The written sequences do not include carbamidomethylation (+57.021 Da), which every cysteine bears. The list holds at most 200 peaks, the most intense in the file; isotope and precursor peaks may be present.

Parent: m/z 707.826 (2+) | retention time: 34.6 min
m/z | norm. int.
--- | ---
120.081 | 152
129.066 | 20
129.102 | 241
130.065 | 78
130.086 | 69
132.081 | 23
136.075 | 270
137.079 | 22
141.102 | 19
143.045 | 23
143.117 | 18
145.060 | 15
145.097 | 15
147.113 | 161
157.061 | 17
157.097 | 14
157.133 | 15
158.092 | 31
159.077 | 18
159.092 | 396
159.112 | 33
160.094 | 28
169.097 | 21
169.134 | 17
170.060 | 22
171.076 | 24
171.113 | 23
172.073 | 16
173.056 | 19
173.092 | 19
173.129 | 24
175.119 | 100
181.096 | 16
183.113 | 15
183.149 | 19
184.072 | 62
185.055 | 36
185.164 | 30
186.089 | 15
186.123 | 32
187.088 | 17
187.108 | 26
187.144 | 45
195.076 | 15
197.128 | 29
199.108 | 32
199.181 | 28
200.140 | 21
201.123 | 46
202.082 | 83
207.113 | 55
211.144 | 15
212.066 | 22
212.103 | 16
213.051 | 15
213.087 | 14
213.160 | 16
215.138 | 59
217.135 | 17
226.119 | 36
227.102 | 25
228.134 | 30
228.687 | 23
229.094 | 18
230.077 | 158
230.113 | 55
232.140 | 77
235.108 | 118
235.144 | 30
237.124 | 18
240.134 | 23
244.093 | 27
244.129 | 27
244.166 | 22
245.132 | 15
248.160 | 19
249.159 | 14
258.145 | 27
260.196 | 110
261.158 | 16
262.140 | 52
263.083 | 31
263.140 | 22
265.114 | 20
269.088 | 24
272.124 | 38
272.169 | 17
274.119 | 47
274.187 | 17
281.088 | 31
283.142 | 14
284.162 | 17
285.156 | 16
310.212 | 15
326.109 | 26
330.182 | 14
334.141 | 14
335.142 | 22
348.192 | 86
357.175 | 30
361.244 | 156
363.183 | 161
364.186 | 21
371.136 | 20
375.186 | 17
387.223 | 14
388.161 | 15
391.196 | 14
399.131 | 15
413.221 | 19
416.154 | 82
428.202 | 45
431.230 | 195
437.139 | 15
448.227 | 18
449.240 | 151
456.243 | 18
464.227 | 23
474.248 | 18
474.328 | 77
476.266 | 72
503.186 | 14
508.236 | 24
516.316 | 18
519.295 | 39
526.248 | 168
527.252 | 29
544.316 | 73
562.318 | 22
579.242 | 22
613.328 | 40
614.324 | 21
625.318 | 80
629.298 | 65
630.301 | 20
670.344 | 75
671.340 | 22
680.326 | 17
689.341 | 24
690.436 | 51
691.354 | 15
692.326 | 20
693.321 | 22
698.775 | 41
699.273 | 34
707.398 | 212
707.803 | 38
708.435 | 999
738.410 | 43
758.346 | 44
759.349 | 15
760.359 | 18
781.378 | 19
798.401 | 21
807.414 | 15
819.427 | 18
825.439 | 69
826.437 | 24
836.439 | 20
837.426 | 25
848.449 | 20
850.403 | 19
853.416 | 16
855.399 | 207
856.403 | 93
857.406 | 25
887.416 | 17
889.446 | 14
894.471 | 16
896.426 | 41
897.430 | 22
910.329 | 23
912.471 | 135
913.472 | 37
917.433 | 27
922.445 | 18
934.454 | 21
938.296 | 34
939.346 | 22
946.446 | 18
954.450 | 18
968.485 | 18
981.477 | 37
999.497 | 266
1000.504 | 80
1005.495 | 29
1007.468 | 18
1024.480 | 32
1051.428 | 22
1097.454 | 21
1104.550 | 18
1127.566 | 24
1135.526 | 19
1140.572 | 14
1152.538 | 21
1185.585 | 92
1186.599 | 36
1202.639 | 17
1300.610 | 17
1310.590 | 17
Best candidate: NDWSSSLVYTDK (confidence 99%)
Chemical formula: C62H91N15O23 | Calculated mass: 1413.6412 Da | Explained intensity: 33% | Neutral mass: 1413.637 Da | Order taken from the database: none
Assignments:
mz,ion
147.11,y(1)
262.14,y(2)
363.18,y(3)
526.25,y(4)
625.32,y(5)
738.41,y(6)
825.44,y(7)
413.22,y(7)^2
912.47,y(8)
999.50,y(9)
1185.59,y(10)
1300.61,y(11)
230.08,b(2)
416.15,b(3)
503.19,b(4)
129.10,y(1)-18
130.09,y(1)-17
244.13,y(2)-18
508.24,y(4)-18
807.41,y(7)-18
894.47,y(8)-18
448.23,y(8)-17^2
981.48,y(9)-18
212.07,b(2)-18
213.05,b(2)-17
399.13,b(3)-17
1135.53,b(10)-18
202.08,a(2)
388.16,a(3)
364.19,int. VYT
375.19,int. SSSL
387.22,int. SSLV
136.08,imm. Y
159.09,imm. W
137.08,imm. Y+i
160.09,imm. W+i
263.14,y(2)+i
527.25,y(4)+i
826.44,y(7)+i
913.47,y(8)+i
1000.50,y(9)+i
1186.60,y(10)+i

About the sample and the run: The protein sample was treated with trypsin for digestion. Fragment spectra were generated by HCD and measured on Q Exactive HF.